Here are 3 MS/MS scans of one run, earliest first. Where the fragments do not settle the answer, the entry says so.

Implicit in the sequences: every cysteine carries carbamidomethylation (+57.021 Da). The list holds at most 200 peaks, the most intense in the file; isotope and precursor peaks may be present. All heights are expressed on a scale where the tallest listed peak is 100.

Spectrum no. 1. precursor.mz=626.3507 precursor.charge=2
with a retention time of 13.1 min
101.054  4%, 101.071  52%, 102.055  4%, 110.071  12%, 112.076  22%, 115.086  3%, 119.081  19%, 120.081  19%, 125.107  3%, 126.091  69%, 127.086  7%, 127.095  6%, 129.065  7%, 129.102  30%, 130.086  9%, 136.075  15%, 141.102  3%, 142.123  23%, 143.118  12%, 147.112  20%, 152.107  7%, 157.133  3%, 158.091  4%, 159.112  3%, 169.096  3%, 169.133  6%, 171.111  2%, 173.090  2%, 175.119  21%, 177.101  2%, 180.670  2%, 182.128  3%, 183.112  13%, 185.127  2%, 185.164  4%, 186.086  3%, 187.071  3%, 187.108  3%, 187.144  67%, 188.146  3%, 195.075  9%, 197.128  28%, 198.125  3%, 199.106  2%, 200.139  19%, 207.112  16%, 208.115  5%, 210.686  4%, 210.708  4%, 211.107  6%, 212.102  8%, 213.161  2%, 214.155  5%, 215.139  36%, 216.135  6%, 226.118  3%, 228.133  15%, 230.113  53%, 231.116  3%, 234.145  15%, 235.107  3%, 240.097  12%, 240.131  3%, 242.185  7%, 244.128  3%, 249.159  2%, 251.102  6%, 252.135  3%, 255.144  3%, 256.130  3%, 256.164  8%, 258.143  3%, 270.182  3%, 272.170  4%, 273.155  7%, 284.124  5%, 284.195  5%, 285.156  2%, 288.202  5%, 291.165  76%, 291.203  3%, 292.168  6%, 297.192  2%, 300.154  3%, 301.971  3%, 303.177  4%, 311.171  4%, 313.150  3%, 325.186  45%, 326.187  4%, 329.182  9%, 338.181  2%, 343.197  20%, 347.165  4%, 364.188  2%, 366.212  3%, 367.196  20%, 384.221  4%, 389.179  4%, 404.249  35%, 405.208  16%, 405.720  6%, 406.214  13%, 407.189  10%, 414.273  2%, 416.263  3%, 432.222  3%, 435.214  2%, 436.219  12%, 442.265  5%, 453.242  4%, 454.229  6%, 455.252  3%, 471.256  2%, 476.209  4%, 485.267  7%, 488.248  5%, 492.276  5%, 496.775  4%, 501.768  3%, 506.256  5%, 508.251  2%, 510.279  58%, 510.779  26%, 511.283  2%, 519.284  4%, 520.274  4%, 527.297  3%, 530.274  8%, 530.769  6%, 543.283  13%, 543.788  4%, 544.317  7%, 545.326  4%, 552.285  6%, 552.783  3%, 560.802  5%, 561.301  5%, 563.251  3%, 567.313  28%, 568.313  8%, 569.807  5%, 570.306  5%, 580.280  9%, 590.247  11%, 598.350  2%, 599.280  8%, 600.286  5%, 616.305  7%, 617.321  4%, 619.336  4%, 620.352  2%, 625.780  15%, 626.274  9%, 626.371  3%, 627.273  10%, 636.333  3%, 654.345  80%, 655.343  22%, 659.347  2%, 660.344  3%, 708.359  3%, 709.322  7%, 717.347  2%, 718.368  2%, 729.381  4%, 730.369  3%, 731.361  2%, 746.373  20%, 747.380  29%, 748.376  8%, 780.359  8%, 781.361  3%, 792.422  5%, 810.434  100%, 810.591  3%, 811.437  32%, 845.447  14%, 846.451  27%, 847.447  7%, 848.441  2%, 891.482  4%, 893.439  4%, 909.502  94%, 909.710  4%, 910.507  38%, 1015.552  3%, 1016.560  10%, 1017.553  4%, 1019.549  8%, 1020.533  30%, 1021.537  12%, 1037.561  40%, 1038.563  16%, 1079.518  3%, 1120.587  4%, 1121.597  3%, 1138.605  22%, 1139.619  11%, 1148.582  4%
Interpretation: ITQVK(fo)SYIGSK, very likely
Fragment assignments: 810.434 [y7+], 909.502 [y8+], 654.345 [y6+], 291.165 [y3+], 187.144 [a2+], 510.279 [y9-H2O++], 230.113 [internal TQ], 101.071 [imm Q], 325.186 [b3-H2O+], 1037.561 [y9+], 910.507 [y8+ M+1], 215.139 [b2+], 404.249 [y4+], 811.437 [y7+ M+1], 1020.533 [y9-NH3+], 129.102 [y1-H2O+], 197.128 [b2-H2O+], 567.313 [y5+], 510.779 [y9-H2O++ M+1], 1138.605 [y10+], 655.343 [y6+ M+1], 147.112 [y1+], 343.197 [b3+], 200.139 [internal QV-CO], 1038.563 [y9+ M+1], 136.075 [imm Y], 234.145 [y2+], 228.133 [internal QV], 143.118 [internal IG-CO], 1021.537 [y9-NH3+ M+1], 407.189 [internal K(fo)SY], 329.182 [internal TQV], 130.086 [y1-NH3+], 212.102 [internal TQ-H2O], 1019.549 [y9-H2O+], 256.164 [internal VK(fo)], 568.313 [y5+ M+1], 485.267 [internal TQVK(fo)], 273.155 [y3-H2O+], 292.168 [y3+ M+1], 405.720 [y7++], 251.102 [internal SY], 216.135 [y2-H2O+], 506.256 [internal VK(fo)SY], 561.301 [y10-H2O++ M+1], 570.306 [y10++ M+1], 560.802 [y10-H2O++], 569.807 [y10++], 792.422 [y7-H2O+], 442.265 [b4+], 520.274 [internal K(fo)SYI], 384.221 [internal QVK(fo)], 389.179 [internal K(fo)SY-H2O], 519.284 [y9++], 1120.587 [y10-H2O+], 326.187 [b3-H2O+ M+1], 311.171 [internal TQV-H2O], 636.333 [y6-H2O+], 258.143 [internal IGS], 240.131 [internal IGS-H2O], 244.128 [internal K(fo)S], 188.146 [a2+ M+1], 1121.597 [y10-H2O+ M+1], 455.252 [y8++], 231.116 [internal TQ M+1], 226.118 [internal K(fo)S-H2O], 511.283 [y9-H2O++ M+2], 364.188 [internal SYI], 414.273 [a4+], 598.350 [b5+], 171.111 [internal IG], 471.256 [internal QVK(fo)S]

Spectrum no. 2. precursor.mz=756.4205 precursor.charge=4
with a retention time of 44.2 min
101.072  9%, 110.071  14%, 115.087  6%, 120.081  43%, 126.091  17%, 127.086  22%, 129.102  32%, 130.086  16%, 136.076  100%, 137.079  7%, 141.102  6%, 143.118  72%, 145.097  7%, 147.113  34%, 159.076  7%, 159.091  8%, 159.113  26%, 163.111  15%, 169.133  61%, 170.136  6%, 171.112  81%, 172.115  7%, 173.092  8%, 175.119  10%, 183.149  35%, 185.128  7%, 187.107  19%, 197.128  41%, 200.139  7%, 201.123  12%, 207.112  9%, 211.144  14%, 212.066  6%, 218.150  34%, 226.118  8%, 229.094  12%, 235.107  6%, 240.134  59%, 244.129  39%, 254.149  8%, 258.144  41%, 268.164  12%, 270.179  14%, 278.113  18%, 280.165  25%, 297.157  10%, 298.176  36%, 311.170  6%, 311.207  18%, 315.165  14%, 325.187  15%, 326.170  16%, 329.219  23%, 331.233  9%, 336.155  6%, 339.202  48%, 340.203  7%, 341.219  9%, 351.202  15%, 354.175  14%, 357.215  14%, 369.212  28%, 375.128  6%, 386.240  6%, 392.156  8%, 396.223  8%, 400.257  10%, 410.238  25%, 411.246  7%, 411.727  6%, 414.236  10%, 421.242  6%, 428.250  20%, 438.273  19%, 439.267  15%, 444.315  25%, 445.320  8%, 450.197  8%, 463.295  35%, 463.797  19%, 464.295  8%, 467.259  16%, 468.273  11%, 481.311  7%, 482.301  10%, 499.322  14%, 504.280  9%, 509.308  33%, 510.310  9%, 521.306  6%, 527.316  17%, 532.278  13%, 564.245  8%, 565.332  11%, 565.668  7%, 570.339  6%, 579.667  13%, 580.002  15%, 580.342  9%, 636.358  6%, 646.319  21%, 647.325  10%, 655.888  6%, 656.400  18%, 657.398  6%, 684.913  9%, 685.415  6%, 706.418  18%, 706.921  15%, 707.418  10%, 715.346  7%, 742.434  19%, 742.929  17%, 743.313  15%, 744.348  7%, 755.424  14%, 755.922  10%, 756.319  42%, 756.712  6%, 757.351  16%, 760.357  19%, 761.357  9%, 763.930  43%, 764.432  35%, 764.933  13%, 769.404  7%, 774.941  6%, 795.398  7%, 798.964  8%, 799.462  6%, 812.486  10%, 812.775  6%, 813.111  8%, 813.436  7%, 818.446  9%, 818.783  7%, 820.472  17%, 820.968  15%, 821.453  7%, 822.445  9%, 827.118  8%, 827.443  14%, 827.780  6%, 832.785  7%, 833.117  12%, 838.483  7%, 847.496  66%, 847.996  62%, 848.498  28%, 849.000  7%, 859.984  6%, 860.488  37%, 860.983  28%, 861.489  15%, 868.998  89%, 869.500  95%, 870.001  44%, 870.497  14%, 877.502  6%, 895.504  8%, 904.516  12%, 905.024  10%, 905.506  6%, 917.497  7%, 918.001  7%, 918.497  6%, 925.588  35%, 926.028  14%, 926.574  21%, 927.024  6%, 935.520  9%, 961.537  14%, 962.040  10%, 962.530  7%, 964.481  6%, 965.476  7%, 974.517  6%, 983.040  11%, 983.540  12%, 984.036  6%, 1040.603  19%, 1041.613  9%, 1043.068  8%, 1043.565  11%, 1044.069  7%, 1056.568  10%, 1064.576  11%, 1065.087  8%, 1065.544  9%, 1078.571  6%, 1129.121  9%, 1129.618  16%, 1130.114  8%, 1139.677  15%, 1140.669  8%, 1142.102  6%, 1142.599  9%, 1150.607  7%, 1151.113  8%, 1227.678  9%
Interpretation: VASVGLPVTAYNNPIDTK(carb)VDLRPDLLAK, likely
Fragment assignments: 136.076 [imm Y], 869.500 [y15++ M+1], 868.998 [y15++], 171.112 [b2+], 143.118 [a2+], 169.133 [internal PV-CO], 240.134 [b3-H2O+], 339.202 [b4-H2O+], 870.001 [y15++ M+2], 763.930 [y13++], 197.128 [internal PV], 258.144 [b3+], 244.129 [internal SVG], 860.488 [y15-NH3++], 298.176 [internal PVT], 925.588 [y8+], 463.295 [y8++], 183.149 [internal LP-CO], 764.432 [y13++ M+1], 218.150 [y2+], 147.113 [y1+], 509.308 [b6-H2O+], 129.102 [y1-H2O+], 860.983 [y15-NH3++ M+1], 369.212 [internal PVTA], 159.113 [internal SV-CO], 444.315 [y4+], 280.165 [internal PVT-H2O], 329.219 [a4+], 646.319 [internal PVTAYN], 187.107 [internal SV], 1040.603 [y9+], 463.797 [y8++ M+1], 706.418 [y12++], 656.400 [y6+], 278.113 [internal YN], 527.316 [b6+], 820.472 [y14++], 326.170 [internal PID], 130.086 [y1-NH3+], 325.187 [internal NPI], 861.489 [y15-NH3++ M+2], 580.002 [y15+++ M+1], 820.968 [y14++ M+1], 706.921 [y12++ M+1], 1139.677 [y10+], 270.179 [internal VGL], 357.215 [b4+], 211.144 [internal LP], 870.497 [y15++ M+3], 926.028 [y16++], 499.322 [a6+], 315.165 [internal ASVG], 579.667 [y15+++], 532.278 [internal PVTAY], 764.933 [y13++ M+2], 833.117 [y22+++ M+1], 201.123 [y2-NH3+], 229.094 [internal NN], 268.164 [internal GLP], 983.540 [y17++ M+1], 983.040 [y17++], 1064.576 [y18++], 707.418 [y12++ M+2], 414.236 [b5+], 647.325 [internal PVTAYN M+1], 331.233 [y3+], 1041.613 [y9+ M+1], 510.310 [b6-H2O+ M+1], 207.112 [internal AY-CO], 1142.599 [y20-NH3++ M+1], 580.342 [y15+++ M+2], 392.156 [internal YNN], 1151.113 [y20++ M+1], 173.092 [internal TA], 450.197 [internal TAYN], 396.223 [b5-H2O+], 226.118 [internal SVG-H2O], 464.295 [y8++ M+2], 445.320 [y4+ M+1], 832.785 [y22+++], 918.001 [y16-NH3++ M+1], 340.203 [b4-H2O+ M+1], 172.115 [b2+ M+1], 917.497 [y16-NH3++], 145.097 [internal TA-CO], 185.128 [internal LA], 159.076 [internal AS], 1150.607 [y20++], 200.139 [y2-H2O+], 137.079 [imm Y M+1], 974.517 [y17-NH3++], 859.984 [y15-H2O++], 918.497 [y16-NH3++ M+2], 984.036 [y17++ M+2], 877.502 [b10-H2O+], 170.136 [internal PV-CO M+1], 235.107 [internal AY], 655.888 [y11++], 1142.102 [y20-NH3++], 657.398 [y6+ M+1], 386.240 [a5+], 570.339 [y10++], 336.155 [internal TAY]

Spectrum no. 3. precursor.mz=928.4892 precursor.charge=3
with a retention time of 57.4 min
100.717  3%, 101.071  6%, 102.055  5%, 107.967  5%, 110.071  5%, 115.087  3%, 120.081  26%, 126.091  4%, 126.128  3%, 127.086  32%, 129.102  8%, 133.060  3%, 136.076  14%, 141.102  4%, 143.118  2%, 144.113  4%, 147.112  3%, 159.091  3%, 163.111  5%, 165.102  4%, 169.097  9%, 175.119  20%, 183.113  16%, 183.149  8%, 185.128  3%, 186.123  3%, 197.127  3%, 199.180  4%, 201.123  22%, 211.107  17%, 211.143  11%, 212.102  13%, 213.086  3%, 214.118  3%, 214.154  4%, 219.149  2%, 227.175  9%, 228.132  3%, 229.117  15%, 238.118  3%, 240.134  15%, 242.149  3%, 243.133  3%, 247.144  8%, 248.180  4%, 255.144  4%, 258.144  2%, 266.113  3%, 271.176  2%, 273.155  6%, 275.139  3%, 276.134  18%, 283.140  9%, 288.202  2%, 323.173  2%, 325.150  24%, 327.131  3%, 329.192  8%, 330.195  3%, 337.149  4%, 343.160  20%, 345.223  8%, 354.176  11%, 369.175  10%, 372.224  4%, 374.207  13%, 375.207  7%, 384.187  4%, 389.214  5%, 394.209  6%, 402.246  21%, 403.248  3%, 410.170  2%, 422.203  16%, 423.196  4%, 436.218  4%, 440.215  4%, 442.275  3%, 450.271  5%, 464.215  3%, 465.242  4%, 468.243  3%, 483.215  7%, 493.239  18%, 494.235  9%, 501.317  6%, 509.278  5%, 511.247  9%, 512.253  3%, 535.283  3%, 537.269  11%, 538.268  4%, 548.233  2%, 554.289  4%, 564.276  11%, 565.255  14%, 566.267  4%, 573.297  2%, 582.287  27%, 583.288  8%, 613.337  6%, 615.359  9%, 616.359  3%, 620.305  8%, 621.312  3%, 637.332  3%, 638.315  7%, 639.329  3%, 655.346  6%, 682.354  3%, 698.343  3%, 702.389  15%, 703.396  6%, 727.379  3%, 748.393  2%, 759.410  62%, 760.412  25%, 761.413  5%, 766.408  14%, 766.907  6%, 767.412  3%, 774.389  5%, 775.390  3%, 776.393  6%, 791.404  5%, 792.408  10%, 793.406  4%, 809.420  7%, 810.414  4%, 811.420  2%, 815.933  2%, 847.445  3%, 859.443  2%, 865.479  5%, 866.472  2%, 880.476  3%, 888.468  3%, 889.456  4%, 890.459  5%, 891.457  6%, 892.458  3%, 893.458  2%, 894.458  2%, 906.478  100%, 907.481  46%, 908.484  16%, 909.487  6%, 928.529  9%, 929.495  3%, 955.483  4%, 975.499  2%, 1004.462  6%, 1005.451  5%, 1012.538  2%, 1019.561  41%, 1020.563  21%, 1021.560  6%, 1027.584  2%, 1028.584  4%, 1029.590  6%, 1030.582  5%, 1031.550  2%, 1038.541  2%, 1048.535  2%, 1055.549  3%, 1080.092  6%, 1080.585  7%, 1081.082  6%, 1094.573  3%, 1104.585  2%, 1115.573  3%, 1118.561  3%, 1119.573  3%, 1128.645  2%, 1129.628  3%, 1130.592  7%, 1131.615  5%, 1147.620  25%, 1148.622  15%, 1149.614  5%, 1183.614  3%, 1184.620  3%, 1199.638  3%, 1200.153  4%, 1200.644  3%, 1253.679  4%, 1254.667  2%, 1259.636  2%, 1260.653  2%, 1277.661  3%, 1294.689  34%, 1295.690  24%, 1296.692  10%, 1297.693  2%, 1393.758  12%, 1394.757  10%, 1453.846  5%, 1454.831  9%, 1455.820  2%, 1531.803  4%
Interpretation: EVNPAAPIYYTK(ac)VFQIFGSNVGGIR with an M+1 precursor, near certain
Fragment assignments: 906.478 [y9+], 759.410 [y8+], 907.481 [y9+ M+1], 1019.561 [y10+], 1294.689 [y12+], 582.287 [b6+], 120.081 [imm F], 760.412 [y8+ M+1], 1147.620 [y11+], 325.150 [b3-H2O+], 1295.690 [y12+ M+1], 201.123 [a2+], 1020.563 [y10+ M+1], 402.246 [y4+], 175.119 [y1+], 343.160 [b3+], 276.134 [internal FQ], 493.239 [b5-H2O+], 211.107 [b2-H2O+], 908.484 [y9+ M+2], 422.203 [b4-H2O+], 240.134 [internal PAA], 229.117 [b2+], 702.389 [y7+], 1148.622 [y11+ M+1], 136.076 [imm Y], 565.255 [b6-NH3+], 374.207 [internal PIY], 212.102 [internal NP], 1393.758 [y13+], 354.176 [internal NPAA], 537.269 [internal PIYY], 564.276 [b6-H2O+], 211.143 [internal PI], 1296.692 [y12+ M+2], 1394.757 [y13+ M+1], 511.247 [b5+], 169.097 [internal PA], 615.359 [y6+], 283.140 [internal NPA], 345.223 [y3+], 247.144 [internal VF], 183.149 [internal PI-CO], 583.288 [b6+ M+1], 809.420 [b14-H2O++], 1130.592 [y11-NH3+], 375.207 [internal PIY M+1], 638.315 [internal PIYYT], 501.317 [y5+], 101.071 [imm Q], 1021.560 [y10+ M+2], 909.487 [y9+ M+3], 613.337 [internal PAAPIY], 703.396 [y7+ M+1], 450.271 [internal PAAPI], 102.055 [a1+], 761.413 [y8+ M+2], 890.459 [y9-NH3+ M+1], 538.268 [internal PIYY M+1], 955.483 [b9+], 554.289 [a6+], 141.102 [internal PA-CO], 126.091 [imm K(ac)-NH3], 889.456 [y9-NH3+], 440.215 [b4+], 214.154 [internal QI-CO], 214.118 [internal VN], 616.359 [y6+ M+1], 639.329 [y12-NH3++], 403.248 [y4+ M+1], 1118.561 [b10+], 1119.573 [b10+ M+1], 512.253 [b5+ M+1], 327.131 [internal YY], 186.123 [internal VN-CO], 888.468 [y9-H2O+], 228.132 [internal GGI], 242.149 [internal QI], 1297.693 [y12+ M+3], 219.149 [internal VF-CO], 271.176 [y2-NH3+], 1012.538 [b17++], 143.118 [imm K(ac)], 288.202 [y2+]

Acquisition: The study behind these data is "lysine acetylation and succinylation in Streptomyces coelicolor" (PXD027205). The sample was obtained from Streptomyces coelicolor. Mycelium from TSB with 50 mM glucose was lysed in urea buffer with deacetylase inhibitors, TCA-precipitated and trypsin-digested. Acetyl- or succinyl-lysine peptides were enriched with antibody beads and run by nanoLC-MS/MS, data-dependent top 20, on a Q Exactive Orbitrap. Sample conditions: strain: M145; material: mycelium cells; medium: TSB with 50 mM glucose; time: log phase, 2 days. Proteins were digested with trypsin. Acquisition: HCD on Q Exactive HF-X.